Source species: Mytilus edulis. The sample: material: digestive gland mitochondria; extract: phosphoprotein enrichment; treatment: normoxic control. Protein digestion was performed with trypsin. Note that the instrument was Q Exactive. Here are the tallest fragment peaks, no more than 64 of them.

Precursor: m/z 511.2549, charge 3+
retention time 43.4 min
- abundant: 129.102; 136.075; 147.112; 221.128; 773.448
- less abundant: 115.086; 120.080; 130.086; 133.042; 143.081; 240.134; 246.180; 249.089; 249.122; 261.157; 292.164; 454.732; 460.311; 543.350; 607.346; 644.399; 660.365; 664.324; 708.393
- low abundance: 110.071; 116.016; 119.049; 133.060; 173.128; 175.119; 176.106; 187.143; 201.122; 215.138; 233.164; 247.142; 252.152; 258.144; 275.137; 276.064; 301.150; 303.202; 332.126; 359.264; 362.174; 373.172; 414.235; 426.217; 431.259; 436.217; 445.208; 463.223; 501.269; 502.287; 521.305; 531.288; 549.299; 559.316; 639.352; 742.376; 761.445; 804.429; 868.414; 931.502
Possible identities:
  YKGSIDC(+57.02)TM(+15.99)TIVK (prob. 0.99)
PTMs: carbamidomethylation on C7 and oxidation on M9 | Theoretical neutral mass: 1530.7422 Da | Precursor mass error: +0.4 ppm | Share of listed intensity explained: 49% | Source protein: ADP/ATP translocase (MEDL_43957, A0A8S3TBB4) | Protein positions: 271-283 | Species: Mytilus edulis | Precursor neutral mass: 1530.743 Da
Marked peaks:
129.102: y1-H2O
130.086: y1-NH3
133.042: imm(C(cam))
136.075: imm(Y)
147.112: y1
240.134: internal GSI-H2O
246.180: y2
258.144: internal GSI
275.137: b2-NH3
292.164: b2
359.264: y3
362.174: internal M(+15.99)TI
373.172: internal GSID
436.217: b4
460.311: y4
463.223: internal TM(+15.99)TI
521.305: a5
531.288: b5-H2O
543.350: y5-CH4SO
549.299: b5
607.346: y5
644.399: y6-CH4SO
664.324: b6
708.393: y6
804.429: y7-CH4SO